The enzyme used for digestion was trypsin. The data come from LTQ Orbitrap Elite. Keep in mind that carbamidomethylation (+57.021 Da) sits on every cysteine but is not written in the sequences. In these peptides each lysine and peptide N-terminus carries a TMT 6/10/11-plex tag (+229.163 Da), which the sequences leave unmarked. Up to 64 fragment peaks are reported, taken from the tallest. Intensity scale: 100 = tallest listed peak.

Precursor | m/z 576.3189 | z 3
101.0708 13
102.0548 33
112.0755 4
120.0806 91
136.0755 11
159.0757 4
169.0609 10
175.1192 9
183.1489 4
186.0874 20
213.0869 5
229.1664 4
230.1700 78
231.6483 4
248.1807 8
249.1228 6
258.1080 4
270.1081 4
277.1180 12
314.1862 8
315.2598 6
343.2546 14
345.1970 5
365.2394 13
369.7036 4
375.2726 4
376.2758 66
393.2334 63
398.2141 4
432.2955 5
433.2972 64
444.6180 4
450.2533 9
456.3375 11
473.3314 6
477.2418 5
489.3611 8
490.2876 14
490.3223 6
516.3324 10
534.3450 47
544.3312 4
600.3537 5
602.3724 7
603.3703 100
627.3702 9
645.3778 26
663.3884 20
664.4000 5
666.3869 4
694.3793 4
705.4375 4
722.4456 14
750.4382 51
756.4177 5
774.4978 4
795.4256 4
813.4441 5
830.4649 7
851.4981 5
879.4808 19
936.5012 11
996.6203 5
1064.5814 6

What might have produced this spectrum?
YPLFEGQETGK (99%)

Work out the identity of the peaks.
376.2758 y1
433.2972 y2
534.3450 y3
663.3884 y4
393.2334 b1
490.2876 b2
603.3703 b3
750.4382 b4
879.4808 b5
936.5012 b6
516.3324 y3-H2O
645.3778 y4-H2O
830.4649 y6-H2O
365.2394 a1
722.4456 a4
159.0757 int TG
186.0874 int GQ
249.1228 int FE-CO
258.1080 int QE
277.1180 int FE
101.0708 imm(Q)
102.0548 imm(E)
120.0806 imm(F)
136.0755 imm(Y)
230.1700 whole tag